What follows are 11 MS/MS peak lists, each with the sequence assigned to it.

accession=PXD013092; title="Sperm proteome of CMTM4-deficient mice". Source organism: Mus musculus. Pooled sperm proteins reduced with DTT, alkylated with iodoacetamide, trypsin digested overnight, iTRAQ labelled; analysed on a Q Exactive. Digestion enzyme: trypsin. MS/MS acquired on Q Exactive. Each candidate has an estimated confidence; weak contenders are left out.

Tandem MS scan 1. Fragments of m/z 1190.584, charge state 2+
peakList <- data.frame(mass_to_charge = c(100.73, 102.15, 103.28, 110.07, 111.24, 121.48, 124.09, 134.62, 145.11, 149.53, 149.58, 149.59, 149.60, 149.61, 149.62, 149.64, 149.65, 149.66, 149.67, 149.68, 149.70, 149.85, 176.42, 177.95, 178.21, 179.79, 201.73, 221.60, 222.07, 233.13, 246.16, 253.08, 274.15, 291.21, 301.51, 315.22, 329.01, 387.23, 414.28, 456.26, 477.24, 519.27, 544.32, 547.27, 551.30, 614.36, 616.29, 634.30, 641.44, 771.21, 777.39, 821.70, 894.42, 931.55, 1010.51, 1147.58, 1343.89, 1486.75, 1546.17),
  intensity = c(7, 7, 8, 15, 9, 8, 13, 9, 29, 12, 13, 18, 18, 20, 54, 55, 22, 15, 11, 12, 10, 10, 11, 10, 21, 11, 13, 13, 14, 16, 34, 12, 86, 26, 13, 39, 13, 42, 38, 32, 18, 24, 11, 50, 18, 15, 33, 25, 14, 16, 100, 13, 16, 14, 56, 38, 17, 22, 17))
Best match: (+144.10)-EIC(+57.02)SPYPIEHPYHTHISR [0.90]
Assignments:
m/z 110.07: imm H
m/z 145.11: whole tag
m/z 246.16: a1
m/z 274.15: b1
m/z 387.23: b2
m/z 477.24: internal PIEH
m/z 519.27: a3
m/z 547.27: b3
m/z 616.29: b4-18
m/z 634.30: b4
m/z 894.42: b6
m/z 1010.51: y8
m/z 1147.58: y9
m/z 1486.75: y12

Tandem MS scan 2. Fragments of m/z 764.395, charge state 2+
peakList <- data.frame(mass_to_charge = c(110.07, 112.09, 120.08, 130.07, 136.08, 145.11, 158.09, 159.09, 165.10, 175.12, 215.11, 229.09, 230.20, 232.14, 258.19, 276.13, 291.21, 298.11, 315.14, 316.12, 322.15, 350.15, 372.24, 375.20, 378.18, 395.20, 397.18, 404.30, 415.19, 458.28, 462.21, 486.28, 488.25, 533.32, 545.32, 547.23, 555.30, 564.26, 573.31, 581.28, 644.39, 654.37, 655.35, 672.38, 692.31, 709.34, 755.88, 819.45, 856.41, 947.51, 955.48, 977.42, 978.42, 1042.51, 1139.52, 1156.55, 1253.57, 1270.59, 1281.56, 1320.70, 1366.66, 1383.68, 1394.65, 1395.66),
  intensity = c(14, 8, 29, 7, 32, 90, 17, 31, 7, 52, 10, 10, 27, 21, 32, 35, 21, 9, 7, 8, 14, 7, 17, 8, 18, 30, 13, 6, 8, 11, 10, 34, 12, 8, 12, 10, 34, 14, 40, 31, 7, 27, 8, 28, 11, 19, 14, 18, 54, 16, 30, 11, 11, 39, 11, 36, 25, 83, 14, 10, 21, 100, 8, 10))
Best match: (+144.10)-LNNSVFQWYGR [0.99]
Assignments:
m/z 112.09: imm R-17
m/z 120.08: imm F
m/z 136.08: imm Y
m/z 145.11: whole tag
m/z 158.09: y1-17
m/z 159.09: imm W
m/z 175.12: y1
m/z 215.11: y2-17
m/z 229.09: internal NN
m/z 230.20: a1
m/z 232.14: y2
m/z 258.19: b1
m/z 276.13: internal FQ
m/z 298.11: internal NNS-18
m/z 315.14: internal QW
m/z 316.12: internal NNS
m/z 322.15: internal WY-28
m/z 350.15: internal WY
m/z 372.24: b2
m/z 375.20: internal VFQ
m/z 378.18: y3-17
m/z 395.20: y3
m/z 415.19: internal NNSV
m/z 458.28: a3
m/z 462.21: internal FQW
m/z 486.28: b3
m/z 545.32: a4
m/z 555.30: b4-18
m/z 564.26: y4-17
m/z 573.31: b4
m/z 581.28: y4
m/z 644.39: a5
m/z 654.37: b5-18
m/z 655.35: b5-17
m/z 672.38: b5
m/z 692.31: y5-17
m/z 709.34: y5
m/z 755.88: prec-17^2
m/z 819.45: b6
m/z 856.41: y6
m/z 947.51: b7
m/z 955.48: y7
m/z 1042.51: y8
m/z 1139.52: y9-17
m/z 1156.55: y9
m/z 1253.57: y10-17
m/z 1270.59: y10

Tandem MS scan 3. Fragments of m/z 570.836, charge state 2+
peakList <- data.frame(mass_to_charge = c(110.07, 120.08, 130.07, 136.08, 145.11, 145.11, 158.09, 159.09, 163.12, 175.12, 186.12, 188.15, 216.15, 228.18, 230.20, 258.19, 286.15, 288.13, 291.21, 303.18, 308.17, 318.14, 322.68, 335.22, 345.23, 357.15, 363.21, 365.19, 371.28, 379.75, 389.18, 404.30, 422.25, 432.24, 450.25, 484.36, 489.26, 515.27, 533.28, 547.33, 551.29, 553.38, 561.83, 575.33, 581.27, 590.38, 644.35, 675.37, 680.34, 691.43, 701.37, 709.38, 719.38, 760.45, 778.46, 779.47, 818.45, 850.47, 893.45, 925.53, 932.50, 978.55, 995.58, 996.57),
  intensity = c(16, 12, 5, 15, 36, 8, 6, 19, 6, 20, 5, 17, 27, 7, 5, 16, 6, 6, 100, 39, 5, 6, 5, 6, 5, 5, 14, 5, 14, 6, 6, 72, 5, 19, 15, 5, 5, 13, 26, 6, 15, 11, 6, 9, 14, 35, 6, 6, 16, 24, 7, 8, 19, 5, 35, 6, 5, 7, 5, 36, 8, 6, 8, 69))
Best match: (+144.10)-AFSTWLK(+144.10) [0.99]
Assignments:
m/z 120.08: imm F
m/z 145.11: whole tag
m/z 159.09: imm W
m/z 188.15: a1
m/z 216.15: b1
m/z 288.13: internal TW
m/z 291.21: y1
m/z 335.22: a2
m/z 363.21: b2
m/z 404.30: y2
m/z 422.25: a3
m/z 432.24: b3-18
m/z 450.25: b3
m/z 533.28: b4-18
m/z 551.29: b4
m/z 561.83: prec-18^2
m/z 590.38: y3
m/z 691.43: y4
m/z 760.45: y5-18
m/z 778.46: y5
m/z 925.53: y6

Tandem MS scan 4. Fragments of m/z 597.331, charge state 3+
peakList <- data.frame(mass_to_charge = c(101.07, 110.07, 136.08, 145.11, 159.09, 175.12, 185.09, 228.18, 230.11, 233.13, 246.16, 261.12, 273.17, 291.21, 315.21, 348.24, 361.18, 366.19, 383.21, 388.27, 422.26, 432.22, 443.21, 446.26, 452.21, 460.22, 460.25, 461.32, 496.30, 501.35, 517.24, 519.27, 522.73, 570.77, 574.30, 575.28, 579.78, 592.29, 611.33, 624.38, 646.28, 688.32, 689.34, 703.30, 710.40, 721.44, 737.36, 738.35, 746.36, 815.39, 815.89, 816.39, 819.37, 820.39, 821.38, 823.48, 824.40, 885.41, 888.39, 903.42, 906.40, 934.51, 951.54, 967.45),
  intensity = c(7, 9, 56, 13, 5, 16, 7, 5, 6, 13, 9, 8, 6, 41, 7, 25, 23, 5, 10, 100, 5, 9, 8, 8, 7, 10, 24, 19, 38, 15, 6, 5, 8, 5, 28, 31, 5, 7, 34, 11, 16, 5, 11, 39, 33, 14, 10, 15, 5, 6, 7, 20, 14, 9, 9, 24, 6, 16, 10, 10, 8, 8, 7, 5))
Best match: (+144.10)-DAEGEGLSATTLLPK(+144.10) [0.99]
Assignments:
m/z 145.11: whole tag
m/z 291.21: y1
m/z 388.27: y2
m/z 432.22: a3
m/z 460.22: b3
m/z 501.35: y3
m/z 517.24: b4
m/z 646.28: b5
m/z 703.30: b6
m/z 816.39: b7
m/z 885.41: b8-18
m/z 903.42: b8

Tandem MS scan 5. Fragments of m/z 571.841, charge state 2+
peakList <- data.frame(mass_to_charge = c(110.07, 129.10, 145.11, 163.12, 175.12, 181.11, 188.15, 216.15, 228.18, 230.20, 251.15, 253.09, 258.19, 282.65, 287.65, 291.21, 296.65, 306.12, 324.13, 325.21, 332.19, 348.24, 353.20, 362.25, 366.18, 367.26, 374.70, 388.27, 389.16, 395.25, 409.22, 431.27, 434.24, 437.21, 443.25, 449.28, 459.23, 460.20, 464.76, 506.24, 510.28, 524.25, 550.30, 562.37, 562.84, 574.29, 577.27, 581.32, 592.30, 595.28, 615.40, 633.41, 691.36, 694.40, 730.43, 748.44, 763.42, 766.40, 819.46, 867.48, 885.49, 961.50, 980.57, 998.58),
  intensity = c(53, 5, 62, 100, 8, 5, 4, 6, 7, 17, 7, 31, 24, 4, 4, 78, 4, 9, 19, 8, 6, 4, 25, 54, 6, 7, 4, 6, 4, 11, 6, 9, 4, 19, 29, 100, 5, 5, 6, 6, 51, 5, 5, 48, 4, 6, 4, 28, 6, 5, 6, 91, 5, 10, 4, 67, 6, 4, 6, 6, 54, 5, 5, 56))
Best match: (+144.10)-LHDALSAK(+144.10) [0.99]
Assignments:
m/z 110.07: imm H
m/z 145.11: whole tag
m/z 230.20: a1
m/z 253.09: internal HD
m/z 258.19: b1
m/z 291.21: y1
m/z 324.13: internal HDA
m/z 362.25: y2
m/z 367.26: a2
m/z 395.25: b2
m/z 431.27: y3-18
m/z 434.24: y7-18^2
m/z 437.21: internal HDAL
m/z 443.25: y7^2
m/z 449.28: y3
m/z 510.28: b3
m/z 562.37: y4
m/z 562.84: prec-18^2
m/z 581.32: b4
m/z 615.40: y5-18
m/z 633.41: y5
m/z 694.40: b5
m/z 748.44: y6
m/z 763.42: b6-18
m/z 867.48: y7-18
m/z 885.49: y7

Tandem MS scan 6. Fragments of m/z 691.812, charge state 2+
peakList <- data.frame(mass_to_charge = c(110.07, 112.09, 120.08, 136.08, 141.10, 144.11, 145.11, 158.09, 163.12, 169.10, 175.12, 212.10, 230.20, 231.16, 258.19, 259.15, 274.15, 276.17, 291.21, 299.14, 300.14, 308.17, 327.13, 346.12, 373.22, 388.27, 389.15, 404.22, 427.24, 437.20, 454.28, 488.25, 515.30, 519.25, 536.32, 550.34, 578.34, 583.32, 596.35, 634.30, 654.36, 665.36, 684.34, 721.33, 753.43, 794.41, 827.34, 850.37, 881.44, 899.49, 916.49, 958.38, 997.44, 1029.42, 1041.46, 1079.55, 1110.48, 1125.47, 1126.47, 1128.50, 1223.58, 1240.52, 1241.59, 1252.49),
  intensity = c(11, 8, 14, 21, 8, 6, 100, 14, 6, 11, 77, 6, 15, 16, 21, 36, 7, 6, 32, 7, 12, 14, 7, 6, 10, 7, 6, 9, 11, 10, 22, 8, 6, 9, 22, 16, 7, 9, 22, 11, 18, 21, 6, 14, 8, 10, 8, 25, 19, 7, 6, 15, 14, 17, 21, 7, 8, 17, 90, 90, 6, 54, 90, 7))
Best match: (+144.10)-NPAMMQEMMR [0.90]
Assignments:
m/z 112.09: imm R-17
m/z 145.11: whole tag
m/z 158.09: y1-17
m/z 175.12: y1
m/z 231.16: a1
m/z 259.15: b1
m/z 427.24: b3
m/z 437.20: y3

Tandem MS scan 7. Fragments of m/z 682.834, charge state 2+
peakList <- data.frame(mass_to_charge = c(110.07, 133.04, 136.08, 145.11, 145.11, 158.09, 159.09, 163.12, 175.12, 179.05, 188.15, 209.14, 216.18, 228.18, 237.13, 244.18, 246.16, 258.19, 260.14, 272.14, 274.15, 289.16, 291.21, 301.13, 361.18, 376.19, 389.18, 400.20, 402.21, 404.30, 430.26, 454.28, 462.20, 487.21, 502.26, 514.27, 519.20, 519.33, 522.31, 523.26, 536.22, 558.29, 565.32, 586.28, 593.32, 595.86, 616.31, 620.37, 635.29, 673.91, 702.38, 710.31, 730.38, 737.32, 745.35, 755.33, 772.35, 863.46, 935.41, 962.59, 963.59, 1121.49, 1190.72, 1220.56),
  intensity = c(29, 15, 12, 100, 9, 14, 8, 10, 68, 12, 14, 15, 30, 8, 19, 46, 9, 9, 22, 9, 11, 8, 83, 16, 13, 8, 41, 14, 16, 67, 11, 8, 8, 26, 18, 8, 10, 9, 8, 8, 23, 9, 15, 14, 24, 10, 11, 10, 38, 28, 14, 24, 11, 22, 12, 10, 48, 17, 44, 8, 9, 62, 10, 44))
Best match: (+144.10)-VWYHVC(+57.02)SNR [0.99]
Assignments:
m/z 110.07: imm H
m/z 133.04: imm C(cam)
m/z 136.08: imm Y
m/z 145.11: whole tag
m/z 158.09: y1-17
m/z 159.09: imm W
m/z 175.12: y1
m/z 216.18: a1
m/z 244.18: b1
m/z 272.14: y2-17
m/z 289.16: y2
m/z 376.19: y3
m/z 400.20: internal YHV
m/z 430.26: b2
m/z 487.21: internal WYH
m/z 519.20: y4-17
m/z 536.22: y4
m/z 565.32: a3
m/z 586.28: internal WYHV
m/z 593.32: b3
m/z 635.29: y5
m/z 702.38: a4
m/z 730.38: b4
m/z 755.33: y6-17
m/z 772.35: y6
m/z 935.41: y7
m/z 1121.49: y8

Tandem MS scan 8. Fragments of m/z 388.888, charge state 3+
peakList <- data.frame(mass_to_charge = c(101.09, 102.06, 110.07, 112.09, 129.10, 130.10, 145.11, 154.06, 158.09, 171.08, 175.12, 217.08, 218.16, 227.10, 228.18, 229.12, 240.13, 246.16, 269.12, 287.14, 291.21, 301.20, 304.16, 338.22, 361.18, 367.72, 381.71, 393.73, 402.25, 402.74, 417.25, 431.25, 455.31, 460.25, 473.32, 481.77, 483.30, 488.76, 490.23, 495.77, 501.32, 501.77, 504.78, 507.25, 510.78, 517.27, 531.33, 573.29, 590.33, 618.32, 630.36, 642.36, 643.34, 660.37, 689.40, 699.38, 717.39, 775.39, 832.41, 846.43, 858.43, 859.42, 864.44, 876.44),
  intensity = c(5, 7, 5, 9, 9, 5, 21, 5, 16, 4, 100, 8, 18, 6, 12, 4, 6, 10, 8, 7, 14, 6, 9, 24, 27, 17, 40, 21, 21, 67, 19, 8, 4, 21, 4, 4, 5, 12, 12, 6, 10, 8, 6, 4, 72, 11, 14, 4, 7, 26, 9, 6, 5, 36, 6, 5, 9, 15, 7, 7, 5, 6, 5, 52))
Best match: (+144.10)-TDEK(+144.10)VER [0.99]
Assignments:
m/z 102.06: imm E
m/z 112.09: imm R-17
m/z 145.11: whole tag
m/z 158.09: y1-17
m/z 175.12: y1
m/z 218.16: a1
m/z 229.12: internal VE
m/z 246.16: b1
m/z 287.14: y2-17
m/z 304.16: y2
m/z 338.22: y4^2
m/z 361.18: b2
m/z 381.71: b4^2
m/z 393.73: y5-18^2
m/z 402.25: internal EK(+144.10)
m/z 402.74: y5^2
m/z 431.25: b5^2
m/z 460.25: y6^2
m/z 483.30: internal EK(+144.10)V-18
m/z 490.23: b3
m/z 495.77: b6^2
m/z 501.32: internal EK(+144.10)V
m/z 517.27: internal DEK(+144.10)
m/z 630.36: internal EK(+144.10)VE

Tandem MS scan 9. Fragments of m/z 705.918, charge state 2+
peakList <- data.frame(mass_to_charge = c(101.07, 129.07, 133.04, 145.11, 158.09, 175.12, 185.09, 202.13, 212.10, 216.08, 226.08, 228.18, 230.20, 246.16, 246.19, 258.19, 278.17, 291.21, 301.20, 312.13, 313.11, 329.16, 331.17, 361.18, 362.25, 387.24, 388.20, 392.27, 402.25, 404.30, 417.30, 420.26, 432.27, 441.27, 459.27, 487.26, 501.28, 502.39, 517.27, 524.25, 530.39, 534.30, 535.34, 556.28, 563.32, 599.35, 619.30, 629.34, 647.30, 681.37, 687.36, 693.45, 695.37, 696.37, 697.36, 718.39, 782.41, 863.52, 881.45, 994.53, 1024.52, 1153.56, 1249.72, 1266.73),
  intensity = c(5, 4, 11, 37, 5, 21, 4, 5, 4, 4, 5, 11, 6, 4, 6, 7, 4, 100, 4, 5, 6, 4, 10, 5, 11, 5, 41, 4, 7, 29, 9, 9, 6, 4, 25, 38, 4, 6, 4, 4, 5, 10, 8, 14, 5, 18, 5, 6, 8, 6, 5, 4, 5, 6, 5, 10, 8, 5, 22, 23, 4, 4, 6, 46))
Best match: (+144.10)-K(+144.10)IYSTLAGNR [0.99]
Assignments:
m/z 145.11: whole tag
m/z 158.09: y1-17
m/z 175.12: y1
m/z 329.16: y3-17
m/z 417.30: b1
m/z 432.27: b5-18^2
m/z 441.27: b5^2
m/z 502.39: a2
m/z 530.39: b2
m/z 693.45: b3
m/z 718.39: y7
m/z 863.52: b5-18
m/z 881.45: y8
m/z 994.53: y9

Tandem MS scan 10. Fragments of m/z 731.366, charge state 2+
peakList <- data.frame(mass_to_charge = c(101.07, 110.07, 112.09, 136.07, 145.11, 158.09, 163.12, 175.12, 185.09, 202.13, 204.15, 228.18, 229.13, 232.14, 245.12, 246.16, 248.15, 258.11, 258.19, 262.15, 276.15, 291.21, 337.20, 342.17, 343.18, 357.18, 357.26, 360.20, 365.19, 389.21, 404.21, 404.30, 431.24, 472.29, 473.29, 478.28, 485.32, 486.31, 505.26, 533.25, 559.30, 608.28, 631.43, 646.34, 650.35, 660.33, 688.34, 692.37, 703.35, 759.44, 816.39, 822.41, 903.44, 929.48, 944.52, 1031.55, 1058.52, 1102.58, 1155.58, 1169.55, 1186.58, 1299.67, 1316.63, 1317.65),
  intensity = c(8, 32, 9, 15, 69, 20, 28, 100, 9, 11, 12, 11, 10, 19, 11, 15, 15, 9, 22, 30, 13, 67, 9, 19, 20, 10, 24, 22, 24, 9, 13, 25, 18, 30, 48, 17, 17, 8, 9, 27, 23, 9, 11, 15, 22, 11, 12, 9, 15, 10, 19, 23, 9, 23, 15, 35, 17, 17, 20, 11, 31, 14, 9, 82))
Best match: (+144.10)-MQELQEAQNAR [0.99]
Assignments:
m/z 101.07: imm Q
m/z 112.09: imm R-17
m/z 145.11: whole tag
m/z 158.09: y1-17
m/z 175.12: y1
m/z 229.13: y2-17
m/z 246.16: y2
m/z 248.15: a1
m/z 276.15: b1
m/z 360.20: y3
m/z 404.21: b2
m/z 505.26: a3
m/z 533.25: b3
m/z 559.30: y5
m/z 646.34: b4
m/z 688.34: y6
m/z 816.39: y7
m/z 903.44: b6
m/z 929.48: y8
m/z 1058.52: y9
m/z 1169.55: y10-17
m/z 1186.58: y10

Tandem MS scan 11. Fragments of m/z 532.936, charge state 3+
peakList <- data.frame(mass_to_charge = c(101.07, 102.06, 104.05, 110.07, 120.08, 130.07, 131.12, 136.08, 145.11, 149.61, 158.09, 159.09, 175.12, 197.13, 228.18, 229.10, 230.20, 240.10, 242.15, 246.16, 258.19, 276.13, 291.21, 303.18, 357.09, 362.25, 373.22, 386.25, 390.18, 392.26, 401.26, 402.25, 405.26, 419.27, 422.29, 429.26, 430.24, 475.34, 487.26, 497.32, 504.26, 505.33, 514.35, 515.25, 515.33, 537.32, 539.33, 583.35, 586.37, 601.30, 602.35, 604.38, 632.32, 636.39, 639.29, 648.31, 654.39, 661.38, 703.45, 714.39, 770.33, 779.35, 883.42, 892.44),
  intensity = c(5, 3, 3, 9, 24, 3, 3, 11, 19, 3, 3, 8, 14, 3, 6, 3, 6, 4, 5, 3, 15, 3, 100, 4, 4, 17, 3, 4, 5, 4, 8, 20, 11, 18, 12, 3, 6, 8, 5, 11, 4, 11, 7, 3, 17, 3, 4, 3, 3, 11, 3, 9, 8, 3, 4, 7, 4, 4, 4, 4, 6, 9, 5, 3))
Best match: (+144.10)-DVQNILMYWDR [0.90]
Assignments:
m/z 101.07: imm Q
m/z 104.05: imm M
m/z 136.08: imm Y
m/z 145.11: whole tag
m/z 158.09: y1-17
m/z 159.09: imm W
m/z 175.12: y1
m/z 487.26: b3
m/z 601.30: b4
m/z 639.29: y4
m/z 714.39: b5
m/z 770.33: y5
m/z 883.42: y6